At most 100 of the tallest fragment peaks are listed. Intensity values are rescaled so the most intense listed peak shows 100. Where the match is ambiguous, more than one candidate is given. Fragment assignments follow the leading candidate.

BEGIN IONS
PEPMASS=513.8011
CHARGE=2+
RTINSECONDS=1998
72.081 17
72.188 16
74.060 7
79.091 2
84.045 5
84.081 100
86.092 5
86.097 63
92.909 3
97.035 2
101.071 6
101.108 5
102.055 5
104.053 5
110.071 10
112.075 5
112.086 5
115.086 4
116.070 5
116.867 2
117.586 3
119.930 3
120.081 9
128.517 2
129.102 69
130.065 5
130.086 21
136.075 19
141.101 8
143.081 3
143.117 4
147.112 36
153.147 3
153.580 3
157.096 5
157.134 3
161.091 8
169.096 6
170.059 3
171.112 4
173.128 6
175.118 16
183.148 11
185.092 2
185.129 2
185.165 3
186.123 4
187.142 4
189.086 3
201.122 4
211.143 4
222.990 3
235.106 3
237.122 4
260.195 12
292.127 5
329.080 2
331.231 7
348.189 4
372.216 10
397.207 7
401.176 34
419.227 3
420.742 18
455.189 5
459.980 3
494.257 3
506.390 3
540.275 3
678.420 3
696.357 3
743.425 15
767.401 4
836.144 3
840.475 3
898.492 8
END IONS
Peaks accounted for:
84.081 → imm(K-NH3)
129.102 → y1-H2O+
86.097 → imm(L/I)
147.112 → y1+
130.086 → y1-NH3+
136.075 → imm(Y)
260.195 → y2+
898.492 → y8+
331.231 → y3+
169.096 → b2-NH3+
292.127 → internal-GYA
101.108 → a1+
455.189 → internal-GYAY
767.401 → b7+
348.189 → internal-AYL
186.123 → b2+
696.357 → b6+
419.227 → internal-AYLA
678.420 → y6+
Suggested sequence: KGYAYLALK
Confidence: very high
Also possible: nothing close
Chemical formula: C50H79N11O12 | Backbone bonds with an ion: 6 of 8 | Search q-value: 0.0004 | Organism: Nitrospira moscoviensis | Observed mass: 1025.588 Da

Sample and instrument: The sample derives from Nitrospira moscoviensis. Digestion was done with trypsin. MS used: Q Exactive.